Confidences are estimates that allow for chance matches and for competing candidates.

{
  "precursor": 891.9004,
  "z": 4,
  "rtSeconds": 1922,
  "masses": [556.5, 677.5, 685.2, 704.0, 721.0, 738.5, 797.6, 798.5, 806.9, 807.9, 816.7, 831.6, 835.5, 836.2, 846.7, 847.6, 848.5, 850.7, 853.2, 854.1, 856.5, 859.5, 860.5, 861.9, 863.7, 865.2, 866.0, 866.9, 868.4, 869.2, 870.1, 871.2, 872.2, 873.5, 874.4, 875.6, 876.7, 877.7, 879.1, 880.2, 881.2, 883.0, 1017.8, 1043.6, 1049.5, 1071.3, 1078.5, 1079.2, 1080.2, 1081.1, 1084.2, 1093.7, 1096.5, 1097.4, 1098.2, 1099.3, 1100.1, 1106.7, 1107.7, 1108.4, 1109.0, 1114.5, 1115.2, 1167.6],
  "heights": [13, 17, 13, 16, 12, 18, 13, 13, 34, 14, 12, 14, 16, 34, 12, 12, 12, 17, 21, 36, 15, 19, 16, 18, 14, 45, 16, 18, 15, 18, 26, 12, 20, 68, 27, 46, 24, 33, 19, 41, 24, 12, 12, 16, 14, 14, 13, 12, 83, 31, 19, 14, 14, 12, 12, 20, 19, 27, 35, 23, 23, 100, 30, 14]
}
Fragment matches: no ion series assigned
Candidate sequences: unknown
Measured neutral mass: 3563.572 Da

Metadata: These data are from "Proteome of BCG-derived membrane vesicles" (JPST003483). Biological source: Mycobacterium tuberculosis variant bovis BCG. Recorded for this sample: strain: BCG; material: membrane vesicles; extract: SDS-PAGE in-gel tryptic digest. Digestion was done with trypsin. Instrument | LTQ Orbitrap Velos Pro. Fragment m/z values are accurate only to about 0.5.